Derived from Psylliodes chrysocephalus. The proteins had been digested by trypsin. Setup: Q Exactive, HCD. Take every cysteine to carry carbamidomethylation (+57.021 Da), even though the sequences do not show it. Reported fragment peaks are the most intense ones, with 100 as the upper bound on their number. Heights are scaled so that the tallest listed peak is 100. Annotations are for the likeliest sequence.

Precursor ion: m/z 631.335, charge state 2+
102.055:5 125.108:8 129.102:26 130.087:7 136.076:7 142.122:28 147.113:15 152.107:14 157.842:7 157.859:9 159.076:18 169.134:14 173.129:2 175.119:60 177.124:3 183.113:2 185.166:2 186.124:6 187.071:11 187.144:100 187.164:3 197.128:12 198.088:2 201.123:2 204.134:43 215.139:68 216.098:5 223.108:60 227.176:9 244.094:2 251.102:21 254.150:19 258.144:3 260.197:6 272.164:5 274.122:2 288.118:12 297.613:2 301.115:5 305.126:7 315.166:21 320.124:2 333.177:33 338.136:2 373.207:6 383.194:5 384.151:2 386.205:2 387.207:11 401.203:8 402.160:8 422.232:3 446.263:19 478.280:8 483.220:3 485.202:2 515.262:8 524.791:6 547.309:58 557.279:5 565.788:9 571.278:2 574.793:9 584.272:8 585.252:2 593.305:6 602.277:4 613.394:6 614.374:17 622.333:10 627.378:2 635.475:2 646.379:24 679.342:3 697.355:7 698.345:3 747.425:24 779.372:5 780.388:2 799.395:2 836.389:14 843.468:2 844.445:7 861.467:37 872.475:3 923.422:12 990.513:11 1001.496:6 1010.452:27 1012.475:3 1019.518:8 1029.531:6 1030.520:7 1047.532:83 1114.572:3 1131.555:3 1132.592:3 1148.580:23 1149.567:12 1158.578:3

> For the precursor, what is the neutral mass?
The neutral mass is 1260.655 Da, from (m/z − 1.00728) × 2.

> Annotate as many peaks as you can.
  147.11 y1
  204.13 y2
  333.18 y3
  446.26 y4
  547.31 y5
  646.38 y6
  747.43 y7
  861.47 y8
  990.51 y9
  1047.53 y10
  1148.58 y11
  574.79 y11^2
  215.14 b2
  272.16 b3
  401.20 b4
  129.10 y1-H2O
  130.09 y1-NH3
  186.12 y2-H2O
  315.17 y3-H2O
  844.45 y8-NH3
  422.23 y8-H2O^2
  515.26 y10-H2O^2
  1131.56 y11-NH3
  565.79 y11-H2O^2
  197.13 b2-H2O
  254.15 b3-H2O
  383.19 b4-H2O
  697.36 b7-H2O
  187.14 a2
  373.21 a4
  622.33 precursor-H2O^2
  159.08 int. TG
  173.13 int. TV-CO
  183.11 int. TV-H2O
  187.07 int. GE
  198.09 int. NT-H2O
  201.12 int. TV
  216.10 int. NT
  244.09 int. EN
  288.12 int. TGE
  301.12 int. GEN
  402.16 int. TGEN
  102.06 imm E

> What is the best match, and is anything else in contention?
* LTGENTVTIEGK | almost certain

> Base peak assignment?
The ion a2 accounts for m/z 187.144: the first 2 residues (LT), charge 1+, minus CO.

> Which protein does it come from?
SHSP domain-containing protein (PSYICH_LOCUS5538, A0A9P0CQM6), residues 98 to 109; the same sequence is also encoded elsewhere (other genes: 1).

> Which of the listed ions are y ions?
y1, y2, y3, y4, y5, y6, y7, y8, y9, y10 and y11.